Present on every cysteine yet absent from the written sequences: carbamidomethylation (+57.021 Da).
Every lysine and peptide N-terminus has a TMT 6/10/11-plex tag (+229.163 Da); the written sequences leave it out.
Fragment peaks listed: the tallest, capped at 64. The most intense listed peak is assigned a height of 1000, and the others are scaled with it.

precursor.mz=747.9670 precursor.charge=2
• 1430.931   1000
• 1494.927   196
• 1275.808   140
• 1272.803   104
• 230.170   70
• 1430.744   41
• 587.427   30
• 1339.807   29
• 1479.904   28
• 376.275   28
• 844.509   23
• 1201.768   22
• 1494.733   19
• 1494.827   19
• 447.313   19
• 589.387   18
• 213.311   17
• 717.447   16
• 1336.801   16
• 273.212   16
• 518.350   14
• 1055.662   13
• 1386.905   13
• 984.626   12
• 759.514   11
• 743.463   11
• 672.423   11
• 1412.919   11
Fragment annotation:
y1 +K 376.275
y2 +A 447.313
y3 +A 518.350
y4 +A 589.387
b1 +K 587.427
b3 +TA 759.514
y5-CH4SO 672.423
y6-CH4SO 743.463
y7-CH4SO 844.509
b6-CH4SO 984.626
b7-CH4SO 1055.662
precursor 1494.927
intact tag 230.170
Peptide call: KTAM[Oxidation]AAAK, 90%
Monoisotopic mass: 1493.9208 Da
Mass error: -0.9 ppm
Backbone bonds with an ion: 6 of 7
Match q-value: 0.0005
Source protein: Large ribosomal subunit protein eL24 (RPL24, P83731)

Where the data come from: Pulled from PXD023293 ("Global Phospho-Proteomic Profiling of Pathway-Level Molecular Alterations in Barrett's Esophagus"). Sample: Homo sapiens. Conditions of this sample: material: esophageal biopsy; multiplexed: Barrett's esophagus, paired adjacent normal and non-Barrett's control biopsies. Cleavage enzyme: trypsin. The mass spectrometer used for acquisition was Q Exactive HF-X. Fragment peaks have been charge-reduced to 1+ wherever their charge could be determined.